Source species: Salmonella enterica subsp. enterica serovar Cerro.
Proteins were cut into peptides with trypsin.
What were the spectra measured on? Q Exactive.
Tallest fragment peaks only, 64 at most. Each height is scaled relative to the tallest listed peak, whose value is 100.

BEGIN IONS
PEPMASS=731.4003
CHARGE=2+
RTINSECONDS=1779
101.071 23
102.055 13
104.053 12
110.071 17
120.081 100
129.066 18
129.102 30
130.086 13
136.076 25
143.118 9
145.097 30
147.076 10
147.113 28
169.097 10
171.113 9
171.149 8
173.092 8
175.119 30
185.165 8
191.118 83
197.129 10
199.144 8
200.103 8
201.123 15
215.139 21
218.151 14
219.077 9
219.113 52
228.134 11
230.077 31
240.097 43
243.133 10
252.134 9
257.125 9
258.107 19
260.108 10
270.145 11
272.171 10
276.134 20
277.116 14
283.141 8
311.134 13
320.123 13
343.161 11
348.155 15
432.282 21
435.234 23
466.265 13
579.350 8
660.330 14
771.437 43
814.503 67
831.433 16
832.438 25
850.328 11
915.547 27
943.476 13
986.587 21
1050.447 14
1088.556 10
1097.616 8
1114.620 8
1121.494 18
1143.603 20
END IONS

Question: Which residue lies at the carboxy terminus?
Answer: The residue is lysine (K).

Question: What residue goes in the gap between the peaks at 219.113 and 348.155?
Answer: Peak-to-peak difference 129.042; matches glutamate (E), residue mass 129.043.

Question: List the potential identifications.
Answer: AFEQATPATITLAK (very strong, 99%)

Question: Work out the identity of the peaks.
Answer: 101.071 imm Q, 102.055 imm E, 120.081 imm F, 129.102 y1-H2O, 130.086 y1-NH3, 147.113 y1, 191.118 a2, 201.123 y2-NH3, 218.151 y2, 219.113 b2, 252.134 internal ATP-H2O, 270.145 internal ATP, 348.155 b3, 432.282 y4, 814.503 y8, 915.547 y9, 986.587 y10, 1097.616 y11-NH3